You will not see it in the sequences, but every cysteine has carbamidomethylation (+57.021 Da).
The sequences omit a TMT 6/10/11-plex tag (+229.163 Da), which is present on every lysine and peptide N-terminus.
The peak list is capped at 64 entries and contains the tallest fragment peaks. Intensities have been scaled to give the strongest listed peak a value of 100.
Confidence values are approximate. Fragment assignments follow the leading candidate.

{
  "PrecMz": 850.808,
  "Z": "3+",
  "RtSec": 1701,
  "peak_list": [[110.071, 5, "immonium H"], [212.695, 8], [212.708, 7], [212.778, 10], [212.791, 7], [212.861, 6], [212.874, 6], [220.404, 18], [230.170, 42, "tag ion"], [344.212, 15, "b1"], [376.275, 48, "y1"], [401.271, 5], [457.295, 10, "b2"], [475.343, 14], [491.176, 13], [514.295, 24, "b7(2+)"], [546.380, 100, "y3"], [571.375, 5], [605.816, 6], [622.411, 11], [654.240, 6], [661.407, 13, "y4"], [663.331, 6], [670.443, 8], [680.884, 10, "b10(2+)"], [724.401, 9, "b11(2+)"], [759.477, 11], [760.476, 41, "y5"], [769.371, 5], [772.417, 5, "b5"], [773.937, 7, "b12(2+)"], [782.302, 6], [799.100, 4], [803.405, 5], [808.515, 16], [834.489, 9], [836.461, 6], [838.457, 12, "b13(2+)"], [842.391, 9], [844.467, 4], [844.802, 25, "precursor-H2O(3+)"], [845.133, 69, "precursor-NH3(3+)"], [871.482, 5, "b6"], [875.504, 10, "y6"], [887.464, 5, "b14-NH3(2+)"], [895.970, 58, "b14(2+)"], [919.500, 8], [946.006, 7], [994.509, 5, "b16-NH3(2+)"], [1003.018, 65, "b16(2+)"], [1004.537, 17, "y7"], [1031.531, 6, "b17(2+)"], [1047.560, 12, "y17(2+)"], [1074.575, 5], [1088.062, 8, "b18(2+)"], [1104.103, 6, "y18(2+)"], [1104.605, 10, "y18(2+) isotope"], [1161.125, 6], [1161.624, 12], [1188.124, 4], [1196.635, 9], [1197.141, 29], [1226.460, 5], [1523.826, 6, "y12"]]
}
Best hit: NLSNNVRPVHSVEDVDGLK (prob. 99%)
PTMs: only the fixed ones | Chemical formula: C104[13C]8H186N30[15N]2O35 | Theoretical neutral mass: 2549.3967 Da | Stretches of unproven order: S3-N5, P8-H10

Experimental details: The sample is from Oceanidesulfovibrio marinus. Sample conditions: run type: fraction series; strain: CS1; material: cells. enzyme=trypsin. The spectra come from Q Exactive Plus, and fragmentation was by HCD.